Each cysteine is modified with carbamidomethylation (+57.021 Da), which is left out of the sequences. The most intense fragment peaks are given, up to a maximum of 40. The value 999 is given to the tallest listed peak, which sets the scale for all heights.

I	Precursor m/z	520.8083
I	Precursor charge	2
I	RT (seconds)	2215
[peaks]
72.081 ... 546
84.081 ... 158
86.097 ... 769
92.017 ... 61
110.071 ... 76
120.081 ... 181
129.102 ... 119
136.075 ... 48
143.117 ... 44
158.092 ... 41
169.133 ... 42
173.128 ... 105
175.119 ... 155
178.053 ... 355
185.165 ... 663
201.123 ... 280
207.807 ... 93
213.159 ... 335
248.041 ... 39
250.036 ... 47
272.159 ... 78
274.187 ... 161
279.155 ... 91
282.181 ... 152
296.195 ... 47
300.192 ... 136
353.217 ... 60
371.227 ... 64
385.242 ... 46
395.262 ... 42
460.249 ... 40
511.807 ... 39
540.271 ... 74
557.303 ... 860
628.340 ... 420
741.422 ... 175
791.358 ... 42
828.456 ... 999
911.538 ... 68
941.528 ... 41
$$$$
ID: VLSLAPGEVR
Confidence: 0.99
Mass error: -0.5 ppm
Share of listed intensity explained: 80%
Protein: 5-deoxy-glucuronate isomerase (RAM_09550, A0A9R0NTK6)
Location: 34-43
Measured neutral mass: 1039.602 Da
Fragment assignments:
72.081  V immonium
86.097  L/I immonium
158.092  y1-NH3
173.128  int LS-CO
175.119  y1
185.165  a2
201.123  int LS
213.159  b2
272.159  int SLA
274.187  y2
279.155  y5(2+)
282.181  b3-H2O
300.192  b3
385.242  int LSLA
395.262  b4-H2O
460.249  y4
511.807  precursor-H2O(2+)
540.271  y5-NH3
557.303  y5
628.340  y6
741.422  y7
828.456  y8

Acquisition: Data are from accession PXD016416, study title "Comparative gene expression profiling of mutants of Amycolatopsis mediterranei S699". This sample is of Amycolatopsis mediterranei S699 origin. Sample conditions: material: cells. Enzymatic digestion was performed using trypsin. Acquisition instrument: Q Exactive.